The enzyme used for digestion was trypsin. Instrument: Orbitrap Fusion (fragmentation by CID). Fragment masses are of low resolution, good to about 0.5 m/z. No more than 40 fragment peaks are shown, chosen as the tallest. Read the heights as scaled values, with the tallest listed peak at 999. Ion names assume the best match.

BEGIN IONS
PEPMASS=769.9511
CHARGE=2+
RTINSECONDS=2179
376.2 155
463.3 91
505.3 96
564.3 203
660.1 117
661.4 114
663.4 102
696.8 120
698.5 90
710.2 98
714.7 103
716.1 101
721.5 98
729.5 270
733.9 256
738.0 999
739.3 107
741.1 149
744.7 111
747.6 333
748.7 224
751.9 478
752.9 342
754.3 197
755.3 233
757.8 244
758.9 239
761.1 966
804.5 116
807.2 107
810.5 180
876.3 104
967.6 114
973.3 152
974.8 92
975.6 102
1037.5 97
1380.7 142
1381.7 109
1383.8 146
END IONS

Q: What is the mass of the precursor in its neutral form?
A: Neutral mass = 2 × (m/z − 1.00728) = 1537.888 Da.

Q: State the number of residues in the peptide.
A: 10 residues long.

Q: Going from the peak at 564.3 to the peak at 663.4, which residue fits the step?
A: Gap: 99.1 | Match: valine (V) | Residue mass: 99.1

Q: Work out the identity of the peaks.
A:
- p-H2O 2+, 761.1
- b5, 729.5
- y3, 564.3
- y5, 810.5
- y1, 376.2
- b6, 876.3
- b7, 975.6
- y4, 663.4
- y7, 1037.5
- y2, 463.3

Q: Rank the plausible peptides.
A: (tmt)-ASNGK(ac)FVTSK(tmt)
Chance of being right: 0.99
Runners-up: none in contention

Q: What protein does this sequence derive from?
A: Fascin (FSCN1, Q16658), residues 349 to 358.

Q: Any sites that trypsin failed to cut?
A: Zero.

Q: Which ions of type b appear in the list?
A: b5, b6 and b7.

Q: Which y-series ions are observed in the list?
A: y1, y2, y3, y4, y5 and y7.